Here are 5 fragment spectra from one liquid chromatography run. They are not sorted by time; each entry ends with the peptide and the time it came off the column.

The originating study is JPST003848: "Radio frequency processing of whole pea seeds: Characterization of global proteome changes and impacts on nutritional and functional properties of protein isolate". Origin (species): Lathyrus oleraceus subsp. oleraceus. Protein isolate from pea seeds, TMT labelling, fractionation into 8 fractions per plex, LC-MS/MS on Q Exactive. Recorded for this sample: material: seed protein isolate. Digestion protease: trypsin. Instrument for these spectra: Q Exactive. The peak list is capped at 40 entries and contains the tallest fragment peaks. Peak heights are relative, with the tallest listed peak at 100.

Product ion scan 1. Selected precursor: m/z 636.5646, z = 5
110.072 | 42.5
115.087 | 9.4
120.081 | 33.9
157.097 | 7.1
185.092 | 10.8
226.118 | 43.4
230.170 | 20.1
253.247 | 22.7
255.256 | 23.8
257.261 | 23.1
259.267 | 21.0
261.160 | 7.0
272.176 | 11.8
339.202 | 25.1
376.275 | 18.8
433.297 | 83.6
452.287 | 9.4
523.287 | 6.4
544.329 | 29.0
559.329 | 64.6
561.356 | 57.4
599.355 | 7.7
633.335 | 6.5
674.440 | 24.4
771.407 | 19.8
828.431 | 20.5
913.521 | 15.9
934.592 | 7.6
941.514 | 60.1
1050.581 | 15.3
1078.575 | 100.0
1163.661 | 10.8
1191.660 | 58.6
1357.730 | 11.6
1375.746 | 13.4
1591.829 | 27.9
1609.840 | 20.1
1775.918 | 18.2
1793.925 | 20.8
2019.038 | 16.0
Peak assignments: 110.072 H immonium; 120.081 F immonium; 157.097 PS-CO internal; 185.092 PS internal; 226.118 PQ internal; 230.170 tag ion; 261.160 IF internal; 339.202 PQL internal; 376.275 y1; 433.297 y2; 452.287 PQLI internal; 523.287 PSPQL internal; 544.329 y3-NH3; 559.329 b3; 561.356 y3; 599.355 PQLIF internal; 633.335 PN[+0.9840]GLHL internal; 674.440 y4; 771.407 b5; 828.431 b6; 913.521 a7; 934.592 y6; 941.514 b7; 1050.581 a8; 1078.575 b8; 1163.661 a9; 1191.660 b9; 1357.730 b11-H2O; 1375.746 b11; 1591.829 b13-H2O; 1609.840 b13; 1775.918 b15-H2O; 1793.925 b15; 2019.038 b17
Match: [+229.1629]-TIDPN[+0.9840]GLHLPSFSPSPQLIFIIQGK[+229.1629]
Reliability: 0.98
Recorded at 92.5 min

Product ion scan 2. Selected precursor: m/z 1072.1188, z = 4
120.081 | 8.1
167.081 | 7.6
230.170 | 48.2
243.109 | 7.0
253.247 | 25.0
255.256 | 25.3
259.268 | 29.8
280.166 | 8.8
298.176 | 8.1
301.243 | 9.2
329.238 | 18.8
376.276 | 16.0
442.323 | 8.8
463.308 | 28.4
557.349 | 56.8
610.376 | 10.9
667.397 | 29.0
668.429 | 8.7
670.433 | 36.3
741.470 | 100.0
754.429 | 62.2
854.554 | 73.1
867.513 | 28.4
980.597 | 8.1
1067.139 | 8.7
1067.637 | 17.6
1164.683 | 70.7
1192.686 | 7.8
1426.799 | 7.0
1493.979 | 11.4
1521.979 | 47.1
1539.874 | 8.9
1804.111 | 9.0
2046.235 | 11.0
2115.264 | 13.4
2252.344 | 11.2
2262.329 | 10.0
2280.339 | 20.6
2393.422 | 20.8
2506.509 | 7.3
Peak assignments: 120.081 F immonium; 230.170 tag ion; 243.109 QN internal; 280.166 PSL-H2O internal; 298.176 PSL internal; 301.243 a1; 329.238 b1; 376.276 y1; 442.323 b2; 463.308 y2; 557.349 b3; 610.376 y3; 667.397 y4; 668.429 PVNK[+229.1629] internal; 670.433 b4; 741.470 b5; 754.429 y5; 854.554 b6; 867.513 y6; 980.597 y7; 1067.139 b16 2+; 1067.637 y8; 1164.683 y9; 1493.979 a10; 1521.979 b10; 1804.111 b13; 2046.235 b15; 2115.264 b16-H2O; 2252.344 a17; 2262.329 b17-H2O; 2280.339 b17; 2393.422 b18; 2506.509 b19
Match: [+229.1629]-VLDLAIPVNK[+229.1629]PGQLQ[+0.9840]SFLLSGTQNQPSLLSGFSK[+229.1629]
Reliability: 0.85
Alternatives: [+229.1629]-VLDLAIPVNK[+229.1629]PGQ[+0.9840]LQSFLLSGTQNQPSLLSGFSK[+229.1629] (confidence 0.10)
Recorded at 97.9 min

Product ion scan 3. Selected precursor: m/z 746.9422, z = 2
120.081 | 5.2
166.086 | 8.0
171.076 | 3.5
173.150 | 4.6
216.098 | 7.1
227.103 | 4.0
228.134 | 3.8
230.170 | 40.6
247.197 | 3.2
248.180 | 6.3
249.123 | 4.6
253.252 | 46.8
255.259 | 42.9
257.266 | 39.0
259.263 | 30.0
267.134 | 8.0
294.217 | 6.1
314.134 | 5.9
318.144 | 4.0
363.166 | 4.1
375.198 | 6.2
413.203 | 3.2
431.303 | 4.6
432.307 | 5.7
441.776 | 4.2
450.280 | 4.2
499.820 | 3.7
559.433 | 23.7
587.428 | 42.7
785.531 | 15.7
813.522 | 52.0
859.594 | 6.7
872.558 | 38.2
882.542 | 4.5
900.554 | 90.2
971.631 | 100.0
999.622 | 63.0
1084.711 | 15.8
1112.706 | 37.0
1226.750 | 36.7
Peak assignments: 120.081 F immonium; 166.086 y1; 216.098 NT internal; 227.103 PE internal; 228.134 LN internal; 230.170 tag ion; 249.123 y2-H2O; 267.134 y2; 314.134 PES internal; 363.166 y3-H2O; 413.203 PESV internal; 441.776 b4-H2O 2+; 559.433 a1; 587.428 b1; 785.531 a3; 813.522 b3; 872.558 a4; 882.542 b4-H2O; 900.554 b4; 971.631 a5; 999.622 b5; 1084.711 a6; 1112.706 b6; 1226.750 b7
Match: [+229.1629]-K[+229.1629]PESVLNTF
Reliability: 0.99
Recorded at 55.7 min

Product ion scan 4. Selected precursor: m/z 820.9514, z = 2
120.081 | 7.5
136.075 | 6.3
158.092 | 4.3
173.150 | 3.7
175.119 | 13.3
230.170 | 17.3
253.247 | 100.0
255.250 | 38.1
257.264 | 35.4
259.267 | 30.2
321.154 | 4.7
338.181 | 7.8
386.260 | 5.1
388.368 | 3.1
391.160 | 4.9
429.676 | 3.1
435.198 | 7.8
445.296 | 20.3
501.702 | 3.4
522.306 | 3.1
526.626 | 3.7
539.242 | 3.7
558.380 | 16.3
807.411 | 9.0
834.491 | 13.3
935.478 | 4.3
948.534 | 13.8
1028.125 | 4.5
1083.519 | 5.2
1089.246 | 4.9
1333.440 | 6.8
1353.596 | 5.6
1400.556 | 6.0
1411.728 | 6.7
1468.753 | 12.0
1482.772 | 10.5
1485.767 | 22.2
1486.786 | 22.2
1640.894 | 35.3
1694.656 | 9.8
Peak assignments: 120.081 F immonium; 136.075 Y immonium; 158.092 y1-NH3; 175.119 y1; 230.170 tag ion; 321.154 y2-NH3; 338.181 y2; 391.160 FEN internal; 435.198 y3-NH3; 445.296 b2; 522.306 b7-H2O 2+; 558.380 b3; 807.411 y6; 834.491 b5; 948.534 b6; 1083.519 y8; 1640.894 precursor
Match: SK[+229.1629]IFENLQNYR
Reliability: 0.99
Recorded at 41.8 min

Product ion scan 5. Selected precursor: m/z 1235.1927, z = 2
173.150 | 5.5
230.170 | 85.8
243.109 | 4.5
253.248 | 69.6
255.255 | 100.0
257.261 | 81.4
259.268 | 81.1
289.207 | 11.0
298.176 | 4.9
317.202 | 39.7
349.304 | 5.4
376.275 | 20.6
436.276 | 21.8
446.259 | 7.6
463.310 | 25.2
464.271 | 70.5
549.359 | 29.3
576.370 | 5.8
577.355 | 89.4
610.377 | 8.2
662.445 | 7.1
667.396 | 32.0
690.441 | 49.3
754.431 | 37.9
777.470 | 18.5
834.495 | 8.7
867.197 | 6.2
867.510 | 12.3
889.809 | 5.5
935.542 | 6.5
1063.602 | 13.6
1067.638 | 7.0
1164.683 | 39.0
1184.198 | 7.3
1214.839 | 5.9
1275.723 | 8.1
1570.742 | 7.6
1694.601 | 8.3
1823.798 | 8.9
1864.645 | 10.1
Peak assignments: 230.170 tag ion; 243.109 QN internal; 289.207 a1; 298.176 PSL internal; 317.202 b1; 376.275 y1; 436.276 a2; 446.259 b2-H2O; 463.310 y2; 464.271 b2; 549.359 a3; 577.355 b3; 610.377 y3; 662.445 a4; 667.396 y4; 690.441 b4; 754.431 y5; 777.470 b5; 834.495 b6; 867.510 y6; 935.542 b7; 1063.602 b8; 1067.638 y8; 1164.683 y9; 1275.723 y10-NH3
Match: [+229.1629]-SFLLSGTQNQPSLLSGFSK[+229.1629]
Reliability: 0.99
Recorded at 79.2 min